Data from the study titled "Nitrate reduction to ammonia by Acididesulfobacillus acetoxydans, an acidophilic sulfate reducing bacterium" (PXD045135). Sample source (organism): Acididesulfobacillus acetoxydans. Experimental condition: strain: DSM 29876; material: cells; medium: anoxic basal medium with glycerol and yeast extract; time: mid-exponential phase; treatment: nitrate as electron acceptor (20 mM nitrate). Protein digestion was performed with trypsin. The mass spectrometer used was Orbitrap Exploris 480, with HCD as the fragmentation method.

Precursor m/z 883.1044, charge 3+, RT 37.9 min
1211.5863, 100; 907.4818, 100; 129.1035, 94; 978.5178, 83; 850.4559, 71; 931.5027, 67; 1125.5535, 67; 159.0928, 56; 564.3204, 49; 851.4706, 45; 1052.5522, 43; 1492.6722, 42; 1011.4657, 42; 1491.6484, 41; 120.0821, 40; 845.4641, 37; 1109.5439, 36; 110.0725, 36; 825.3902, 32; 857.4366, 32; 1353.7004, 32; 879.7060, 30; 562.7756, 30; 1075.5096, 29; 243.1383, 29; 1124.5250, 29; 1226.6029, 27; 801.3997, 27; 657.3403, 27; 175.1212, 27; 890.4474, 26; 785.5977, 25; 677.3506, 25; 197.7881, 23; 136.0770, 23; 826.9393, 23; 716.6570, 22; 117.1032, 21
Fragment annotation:
* 175.1212 = y1
* 850.4559 = y7
* 907.4818 = y8
* 978.5178 = y9
* 825.3902 = b7
* 1011.4657 = b8
* 1124.5250 = b9
* 562.7756 = b9 2+
* 890.4474 = y8-NH3
* 1075.5096 = y19-NH3 2+
* 1125.5535 = y20-H2O 2+
* 110.0725 = immonium H
* 120.0821 = immonium F
* 159.0928 = immonium W
Candidates:
#1 HLETENTWIESSEIAGPGFINFR 0.90
Calculated mass: 2646.2714 Da
Precursor mass error: +7.5 ppm
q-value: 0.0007
Protein: Arginine--tRNA ligase (argS, A0A8S0W6D8)
Species: Acididesulfobacillus acetoxydans
Residues the ladder does not order: H1-T7, E10-I14, P17-F22